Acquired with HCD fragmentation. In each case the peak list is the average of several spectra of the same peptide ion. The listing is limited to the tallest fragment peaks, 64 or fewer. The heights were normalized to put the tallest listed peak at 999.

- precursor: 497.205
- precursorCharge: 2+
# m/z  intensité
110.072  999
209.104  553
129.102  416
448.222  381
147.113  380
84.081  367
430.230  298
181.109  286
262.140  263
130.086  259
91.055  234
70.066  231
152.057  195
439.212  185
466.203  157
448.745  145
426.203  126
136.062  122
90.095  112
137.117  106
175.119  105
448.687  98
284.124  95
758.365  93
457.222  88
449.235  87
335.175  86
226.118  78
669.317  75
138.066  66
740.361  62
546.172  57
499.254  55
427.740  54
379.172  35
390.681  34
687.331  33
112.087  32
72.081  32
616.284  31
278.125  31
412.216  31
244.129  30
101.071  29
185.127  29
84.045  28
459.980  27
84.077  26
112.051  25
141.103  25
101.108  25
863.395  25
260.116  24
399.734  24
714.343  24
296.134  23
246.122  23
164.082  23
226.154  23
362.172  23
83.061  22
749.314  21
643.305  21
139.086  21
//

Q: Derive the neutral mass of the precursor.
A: The expression (m/z − 1.00728) × 2 evaluates to 992.395 Da.

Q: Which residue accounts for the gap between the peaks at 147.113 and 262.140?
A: Gap of 115.027 observed, consistent with residue mass 115.027 for aspartate (D).

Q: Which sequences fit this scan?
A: HASTS(ph)PADK
Assignment confidence: 85%
Close rivals: HAST(ph)SPADK 5%; HAS(ph)TSPADK 5%
Too few site-determining ions to place the modification firmly.

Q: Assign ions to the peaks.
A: Imm-H = 110.072; b_2 = 209.104; y_1-H2O = 129.102; p-H3PO4 2+ = 448.222; y_1 = 147.113; Imm-K-NH3 = 84.081; y_4 = 430.230; a_2 = 181.109; y_2 = 262.140; y_1-NH3 = 130.086; Imm-P = 70.066; b_5-H3PO4 = 466.203; int PAD = 284.124; y_8-H3PO4 = 758.365; b_5-H2O = 546.172; y_5-H3PO4 = 499.254; b_4-H2O = 379.172; y_7-H3PO4 = 687.331; b_3-H2O = 278.125; y_4-H2O = 412.216; y_2-H2O = 244.129; Imm-K = 101.108; b_3 = 296.134

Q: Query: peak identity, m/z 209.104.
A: Identity of m/z 209.104: b_2 - the first 2 residues (HA), charge 1+.